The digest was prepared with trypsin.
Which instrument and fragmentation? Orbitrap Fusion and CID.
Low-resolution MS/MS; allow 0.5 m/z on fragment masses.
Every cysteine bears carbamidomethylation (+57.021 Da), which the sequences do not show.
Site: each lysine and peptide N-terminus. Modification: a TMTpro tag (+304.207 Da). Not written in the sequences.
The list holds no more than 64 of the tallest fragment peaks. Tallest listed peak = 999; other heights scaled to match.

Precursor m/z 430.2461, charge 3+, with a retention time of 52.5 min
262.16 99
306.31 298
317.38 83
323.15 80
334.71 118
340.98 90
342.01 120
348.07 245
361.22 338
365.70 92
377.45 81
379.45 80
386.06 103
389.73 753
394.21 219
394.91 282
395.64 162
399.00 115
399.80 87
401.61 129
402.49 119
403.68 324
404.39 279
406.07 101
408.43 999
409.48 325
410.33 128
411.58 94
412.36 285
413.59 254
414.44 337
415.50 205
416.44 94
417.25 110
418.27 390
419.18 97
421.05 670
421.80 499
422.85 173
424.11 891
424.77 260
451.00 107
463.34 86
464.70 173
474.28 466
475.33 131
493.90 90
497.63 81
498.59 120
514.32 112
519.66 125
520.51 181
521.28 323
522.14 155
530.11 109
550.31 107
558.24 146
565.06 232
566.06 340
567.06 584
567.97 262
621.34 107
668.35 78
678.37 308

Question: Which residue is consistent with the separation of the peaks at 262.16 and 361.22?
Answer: The residue matching the gap of 99.06 is valine (V), residue mass 99.07.

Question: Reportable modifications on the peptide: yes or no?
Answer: No, none to report.

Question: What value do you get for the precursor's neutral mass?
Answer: Multiplying (m/z − 1.00728) by 3 gives a neutral mass of 1287.716 Da.

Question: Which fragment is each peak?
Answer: 262.16 [y2 +SR], 361.22 [y3 +V], 474.28 [y4 +L], 306.31 [y5++ +H], 668.35 [y6 +G], 334.71 [y6++], 463.34 [b2 +GT], 550.31 [b3 +S], 621.34 [b4 +A], 678.37 [b5 +G], 408.43 [b6++ +H], 514.32 [b8++ +LV], 464.70 [b7++ or y9++], 475.33 [y4 iso1]

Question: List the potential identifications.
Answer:
- GTSAGHLVSR (99%)

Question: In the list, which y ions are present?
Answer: y2, y3, y4, y5 and y6.

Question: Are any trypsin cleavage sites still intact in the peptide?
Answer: It has none.